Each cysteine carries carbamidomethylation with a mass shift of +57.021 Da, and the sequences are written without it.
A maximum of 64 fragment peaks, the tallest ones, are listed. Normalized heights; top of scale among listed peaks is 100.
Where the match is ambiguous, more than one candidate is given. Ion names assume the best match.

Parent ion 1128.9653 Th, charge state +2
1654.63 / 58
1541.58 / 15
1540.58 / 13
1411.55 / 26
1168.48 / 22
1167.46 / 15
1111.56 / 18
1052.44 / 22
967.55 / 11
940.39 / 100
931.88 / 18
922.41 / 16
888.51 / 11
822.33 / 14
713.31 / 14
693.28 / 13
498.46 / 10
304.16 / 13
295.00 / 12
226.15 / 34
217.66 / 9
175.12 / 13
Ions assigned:
940.39: y15²⁺
1654.63: y13
226.15: PK internal
1411.55: y11
1052.44: y8
931.88: y15-NH3²⁺
1541.58: y12 M+1
1167.46: y9
822.33: y6
713.31: PKNEED internal
1540.58: y12
175.12: y1
693.28: y5
304.16: y2
Ranking:
1. VYDPKNEEDDMVEMEEER	99%
Calculated mass: 2255.9198 Da; Precursor mass error: -1.7 ppm; Share of listed intensity explained: 77%; Cleavages seen: 10 of 17; Protein match: Nucleobindin-2 (NUCB2, P80303); Residues: 277-294; Protein's organism: Homo sapiens; Measured neutral mass: 2255.916 Da; Residues the ladder does not order: V1-D3, P4-K5, E8-D9, M11-V12, M14-E16

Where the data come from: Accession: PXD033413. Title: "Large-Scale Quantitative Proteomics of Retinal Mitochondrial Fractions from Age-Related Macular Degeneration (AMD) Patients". The sample under study is from Homo sapiens. Proteins were digested with trypsin. Instrument used: Orbitrap Fusion Lumos.